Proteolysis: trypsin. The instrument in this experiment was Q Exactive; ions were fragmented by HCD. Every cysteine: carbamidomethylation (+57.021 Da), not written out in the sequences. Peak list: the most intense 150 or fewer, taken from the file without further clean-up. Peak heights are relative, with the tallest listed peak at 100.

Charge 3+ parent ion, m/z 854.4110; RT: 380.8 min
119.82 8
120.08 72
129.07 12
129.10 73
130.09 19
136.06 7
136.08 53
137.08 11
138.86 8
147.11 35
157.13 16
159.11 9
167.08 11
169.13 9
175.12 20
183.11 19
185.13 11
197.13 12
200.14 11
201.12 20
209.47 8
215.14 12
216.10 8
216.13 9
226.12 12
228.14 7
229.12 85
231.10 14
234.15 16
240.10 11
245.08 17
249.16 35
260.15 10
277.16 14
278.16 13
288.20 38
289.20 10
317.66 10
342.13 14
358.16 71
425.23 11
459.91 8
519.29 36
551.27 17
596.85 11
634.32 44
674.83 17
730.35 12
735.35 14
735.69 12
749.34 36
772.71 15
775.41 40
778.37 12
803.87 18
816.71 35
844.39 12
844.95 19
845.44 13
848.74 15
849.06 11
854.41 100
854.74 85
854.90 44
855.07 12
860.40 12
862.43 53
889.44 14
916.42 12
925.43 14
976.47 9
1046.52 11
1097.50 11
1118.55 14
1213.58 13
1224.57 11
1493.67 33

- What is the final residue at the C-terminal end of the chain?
  K, that is, lysine.

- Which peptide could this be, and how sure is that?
  IDELNKEIEETEQQLDDRESK (near certain, 99%)

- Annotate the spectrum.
  y1-H2O = 129.10; y1-NH3 = 130.09; y1 = 147.11; a2 = 201.12; y2-H2O = 216.13; b2 = 229.12; int(ET) = 231.10; y2 = 234.15; int(DE) = 245.08; y4²⁺ = 260.15; y5²⁺ = 317.66; b3 = 358.16; y4 = 519.29; y9-NH3²⁺ = 551.27; y5 = 634.32; y11²⁺ = 674.83; y6 = 749.34; y19³⁺ = 778.37; y13²⁺ = 803.87; y20³⁺ = 816.71; prec-NH3³⁺ = 848.74; prec³⁺ = 854.41; prec³⁺ 13C = 854.74; prec³⁺ 13C2 = 855.07; y14²⁺ = 860.40; y7 = 862.43; y15-NH3²⁺ = 916.42; y9 = 1118.55; b10 = 1213.58; y20²⁺ = 1224.57